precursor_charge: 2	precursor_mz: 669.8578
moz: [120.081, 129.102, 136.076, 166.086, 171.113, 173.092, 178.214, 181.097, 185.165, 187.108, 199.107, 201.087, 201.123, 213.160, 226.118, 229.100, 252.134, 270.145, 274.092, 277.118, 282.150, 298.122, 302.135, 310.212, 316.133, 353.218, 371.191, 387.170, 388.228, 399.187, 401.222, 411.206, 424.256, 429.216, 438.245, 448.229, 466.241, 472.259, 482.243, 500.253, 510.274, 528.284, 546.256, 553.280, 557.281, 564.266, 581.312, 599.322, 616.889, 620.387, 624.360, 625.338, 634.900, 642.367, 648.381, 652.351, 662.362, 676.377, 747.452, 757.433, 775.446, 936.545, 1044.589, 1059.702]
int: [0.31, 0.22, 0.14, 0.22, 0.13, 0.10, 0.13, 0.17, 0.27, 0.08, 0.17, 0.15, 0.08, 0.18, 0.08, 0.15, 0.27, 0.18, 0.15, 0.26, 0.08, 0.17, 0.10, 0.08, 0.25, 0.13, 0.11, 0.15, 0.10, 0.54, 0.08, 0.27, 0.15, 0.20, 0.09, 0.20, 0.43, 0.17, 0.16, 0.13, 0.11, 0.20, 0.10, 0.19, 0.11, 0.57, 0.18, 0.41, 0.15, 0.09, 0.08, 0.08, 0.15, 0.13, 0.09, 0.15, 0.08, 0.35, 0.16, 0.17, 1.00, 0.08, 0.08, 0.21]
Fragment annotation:
- imm F, 120.081
- y1, 166.086
- PTA-H2O internal, 252.134
- PTA internal, 270.145
- y2-H2O, 277.118
- b6(2+), 282.150
- TAE internal, 302.135
- PIV internal, 310.212
- b8(2+), 388.228
- PTAE internal, 399.187
- a5, 438.245
- b5-H2O, 448.229
- b5, 466.241
- y5-H2O, 546.256
- y5, 564.266
- a7, 648.381
- b7, 676.377
- a8, 747.452
- b8-H2O, 757.433
- b8, 775.446
- b11, 1044.589
Likeliest peptide: HGGTIPIVPTAEF
Match confidence: 99%
Molecular formula: C62H95N15O18 | Monoisotopic mass: 1337.6980 Da | Precursor mass error: +2.3 ppm | Share of listed intensity explained: 45% | Cleavages seen: 6 of 12 | Precursor neutral mass: 1337.701 Da | Residues the ladder does not order: H1-I5, P9-A11

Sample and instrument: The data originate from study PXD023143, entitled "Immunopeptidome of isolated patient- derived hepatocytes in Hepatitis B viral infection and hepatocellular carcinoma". The biological material was derived from Homo sapiens. The sample: extract: HLA-I bound peptides (immunoprecipitation). Measurement was carried out with no protease digestion. Acquisition details: instrument Orbitrap Fusion Lumos, fragmentation HCD.